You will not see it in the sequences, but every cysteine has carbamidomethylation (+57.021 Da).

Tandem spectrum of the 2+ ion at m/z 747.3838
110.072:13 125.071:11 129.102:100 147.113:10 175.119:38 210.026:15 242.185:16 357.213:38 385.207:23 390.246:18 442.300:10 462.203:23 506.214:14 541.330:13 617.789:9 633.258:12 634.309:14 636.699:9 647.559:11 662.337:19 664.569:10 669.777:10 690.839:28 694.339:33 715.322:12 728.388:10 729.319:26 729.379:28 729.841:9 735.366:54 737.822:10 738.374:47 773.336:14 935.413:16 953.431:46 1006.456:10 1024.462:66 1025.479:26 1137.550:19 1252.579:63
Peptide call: IKDIAW[Dioxidation]TEDSKR (90%)
Chemical formula: C64H104N18O23 | Theoretical neutral mass: 1492.7522 Da | Intensity explained: 52% | Species: Mus musculus
Peaks accounted for: {"175.119": "y1", "390.246": "y3", "634.309": "y5", "735.366": "y6", "953.431": "y7", "1024.462": "y8", "1137.550": "y9", "1252.579": "y10", "690.839": "y11²⁺", "242.185": "b2", "357.213": "b3", "541.330": "b5", "935.413": "y7-H2O", "1006.456": "y8-H2O", "617.789": "y10-H2O²⁺", "738.374": "precursor-H2O²⁺"}

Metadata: The biological material was derived from Mus musculus. Sample details: strain: C57BL/6; material: jejunum enterocytes. The proteins underwent trypsin digestion. MS/MS fragmentation: HCD.